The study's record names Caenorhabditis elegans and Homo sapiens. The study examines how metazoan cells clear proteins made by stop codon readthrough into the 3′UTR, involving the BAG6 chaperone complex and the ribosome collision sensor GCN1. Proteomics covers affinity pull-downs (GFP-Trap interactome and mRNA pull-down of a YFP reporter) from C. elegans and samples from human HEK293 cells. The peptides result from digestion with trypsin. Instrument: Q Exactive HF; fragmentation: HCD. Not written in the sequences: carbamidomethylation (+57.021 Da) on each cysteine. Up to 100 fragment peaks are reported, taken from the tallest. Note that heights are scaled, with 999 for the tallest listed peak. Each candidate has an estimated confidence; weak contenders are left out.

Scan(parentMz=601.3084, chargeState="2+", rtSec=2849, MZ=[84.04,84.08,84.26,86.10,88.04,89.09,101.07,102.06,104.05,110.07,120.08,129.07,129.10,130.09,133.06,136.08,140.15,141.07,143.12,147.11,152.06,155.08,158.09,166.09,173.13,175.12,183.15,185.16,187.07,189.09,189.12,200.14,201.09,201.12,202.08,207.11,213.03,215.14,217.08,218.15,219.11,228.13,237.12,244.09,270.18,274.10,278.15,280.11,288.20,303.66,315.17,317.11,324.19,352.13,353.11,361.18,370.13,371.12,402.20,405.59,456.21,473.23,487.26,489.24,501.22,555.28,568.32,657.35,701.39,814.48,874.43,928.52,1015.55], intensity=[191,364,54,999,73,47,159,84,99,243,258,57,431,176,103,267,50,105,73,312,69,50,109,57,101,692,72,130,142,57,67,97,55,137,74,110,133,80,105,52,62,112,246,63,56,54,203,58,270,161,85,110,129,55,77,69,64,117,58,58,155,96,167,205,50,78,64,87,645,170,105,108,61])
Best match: AN[Deamidated]SNLVLQADR
Confidence in the match: confident, 98%
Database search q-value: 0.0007; Species: Homo sapiens; Observed mass: 1200.602 Da; Residues the ladder does not order: A1-N2, V6-L7, A9-D10
Peak assignments: 175.12 (y1+); 361.18 (y3+); 489.24 (y4+); 701.39 (y6+); 814.48 (y7+); 928.52 (y8+); 1015.55 (y9+); 187.07 (b2+); 274.10 (b3+); 158.09 (y1-NH3+); 370.13 (b4-H2O+); 371.12 (b4-NH3+); 315.17 (SNL internal); 317.11 (N[Deamidated]SN internal); 84.04 (immonium Q-NH3); 86.10 (immonium L/I); 88.04 (immonium D); 101.07 (immonium Q)